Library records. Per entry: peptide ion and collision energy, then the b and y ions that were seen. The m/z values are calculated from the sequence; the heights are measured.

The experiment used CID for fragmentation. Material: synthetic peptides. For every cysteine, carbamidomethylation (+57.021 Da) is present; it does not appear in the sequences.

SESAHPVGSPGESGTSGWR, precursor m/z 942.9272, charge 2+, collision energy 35
- 361.198	1 y2
- 375.151	1 b4
- 418.220	1 y3
- 468.712	1 y9++
- 475.222	1 b10++
- 505.252	2 y4
- 512.210	29 b5
- 517.239	1 y10++
- 568.254	1 b12++
- 589.265	1 y12++
- 606.299	2 y5
- 609.263	2 b6
- 611.770	1 b13++
- 638.799	1 y13++
- 640.281	1 b14++
- 663.321	3 y6
- 687.326	6 y14++
- 708.331	11 b7
- 734.321	1 b16++
- 750.353	10 y7
- 755.855	8 y15++
- 765.353	4 b8
- 791.374	1 y16++
- 834.890	17 y17++
- 852.385	13 b9
- 879.396	7 y8
- 899.411	2 y18++
- 936.417	2 y9
- 949.437	1 b10
- 1006.459	1 b11
- 1033.470	30 y10
- 1120.502	9 y11
- 1135.501	8 b12
- 1177.523	26 y12
- 1222.533	1 b13
- 1276.592	7 y13
- 1279.555	1 b14
- 1373.644	100 y14
- 1380.603	1 b15
- 1467.635	1 b16
- 1510.703	2 y15
- 1524.656	1 b17
- 1581.740	1 y16
- 1668.772	1 y17
- 1710.735	2 b18

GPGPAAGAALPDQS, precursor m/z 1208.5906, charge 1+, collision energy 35
- 349.135	1 y3
- 380.193	3 b5
- 446.188	12 y4
- 451.230	5 b6
- 508.251	3 b7
- 559.272	6 y5
- 579.289	7 b8
- 630.309	1 y6
- 650.326	17 b9
- 701.346	2 y7
- 758.368	6 y8
- 763.410	100 b10
- 829.405	5 y9
- 860.462	3 b11
- 900.442	1 y10
- 975.489	45 b12
- 997.495	11 y11
- 1054.516	24 y12
- 1103.548	26 b13
- 1151.569	3 y13

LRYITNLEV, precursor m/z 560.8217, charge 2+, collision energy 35
- 247.129	4 y2
- 270.192	2 b2
- 324.197	1 b5++
- 360.213	3 y3
- 381.219	1 b6++
- 433.256	1 b3
- 437.761	8 b7++
- 474.256	2 y4
- 502.282	100 b8++
- 504.280	2 y8++
- 546.340	10 b4
- 575.304	3 y5
- 647.388	4 b5
- 688.388	1 y6
- 761.430	5 b6
- 851.451	2 y7
- 874.515	21 b7
- 1003.557	12 b8
- 1007.552	1 y8

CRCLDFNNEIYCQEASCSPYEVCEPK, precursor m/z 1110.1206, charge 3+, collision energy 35
- 317.139	1 b2
- 353.144	1 b5++
- 373.208	5 y3
- 381.179	1 y6++
- 426.678	1 b6++
- 477.170	5 b3
- 483.700	1 b7++
- 511.237	4 y8++
- 533.239	30 y4
- 590.254	7 b4
- 605.242	11 b9++
- 632.307	40 y5
- 661.784	6 b10++
- 678.284	3 y11++
- 705.281	14 b5
- 713.802	5 y12++
- 743.316	9 b11++
- 761.350	21 y6
- 778.324	7 y13++
- 823.331	9 b12++
- 842.353	6 y14++
- 852.349	22 b6
- 887.361	23 b13++
- 922.368	24 y15++
- 924.413	12 y7
- 951.882	18 b14++
- 966.392	20 b7
- 987.401	51 b15++
- 1021.466	100 y8
- 1030.917	22 b16++
- 1060.442	14 y17++
- 1080.435	38 b8
- 1154.448	33 b18++
- 1181.985	4 y19++
- 1209.478	20 b9
- 1268.529	28 y10
- 1284.506	7 b20++
- 1312.541	10 y21++
- 1322.562	44 b10
- 1349.027	17 b21++
- 1355.561	57 y11
- 1370.054	3 y22++
- 1398.562	24 b22++
- 1426.596	30 y23++
- 1426.598	30 y12
- 1485.625	23 b11
- 1506.611	1 y24++
- 1543.098	3 b24++
- 1555.640	13 y13
- 1584.662	1 y25++
- 1591.625	4 b25++
- 1645.656	6 b12
- 1683.699	3 y14
- 1773.714	2 b13
- 1843.729	4 y15
- 1902.757	2 b14
- 1973.794	3 b15

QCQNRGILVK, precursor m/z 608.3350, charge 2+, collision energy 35
- 246.181	24 y2
- 265.189	4 y5++
- 289.096	18 b2
- 343.240	21 y6++
- 344.153	6 b5++
- 359.265	25 y3
- 400.261	32 y7++
- 417.155	26 b3
- 429.206	14 b7++
- 464.290	33 y8++
- 472.349	20 y4
- 529.371	57 y5
- 531.198	32 b4
- 535.282	76 b9++
- 544.306	100 y9++
- 685.472	16 y6
- 687.299	9 b5
- 744.321	79 b6
- 799.515	21 y7
- 857.405	26 b7
- 927.573	32 y8
- 970.489	23 b8
- 1069.557	64 b9
- 1087.604	29 y9

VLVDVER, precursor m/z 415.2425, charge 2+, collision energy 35
- 175.119	1 y1
- 213.160	35 b2
- 304.162	2 y2
- 309.166	3 y5++
- 312.228	6 b3
- 365.708	1 y6++
- 403.230	3 y3
- 427.255	1 b4
- 518.257	17 y4
- 526.324	1 b5
- 617.325	100 y5
- 655.366	1 b6
- 730.409	3 y6

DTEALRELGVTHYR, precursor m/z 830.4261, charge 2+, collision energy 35
- 338.182	2 y2
- 346.124	1 b3
- 408.198	1 b7++
- 417.162	1 b4
- 423.235	1 y7++
- 475.241	2 y3
- 493.251	1 b9++
- 530.246	1 b5
- 565.807	1 y9++
- 576.289	4 y4
- 593.309	1 b11++
- 622.349	1 y10++
- 657.867	25 y11++
- 661.839	3 b12++
- 675.357	3 y5
- 686.347	3 b6
- 722.389	5 y12++
- 732.379	8 y6
- 743.370	5 b13++
- 772.913	100 y13++
- 815.389	5 b7
- 845.463	8 y7
- 928.473	2 b8
- 974.505	8 y8
- 985.495	2 b9
- 1084.563	4 b10
- 1130.607	1 y9
- 1185.611	4 b11
- 1243.691	1 y10
- 1314.728	1 y11
- 1322.670	2 b12
- 1443.770	1 y12
- 1485.733	4 b13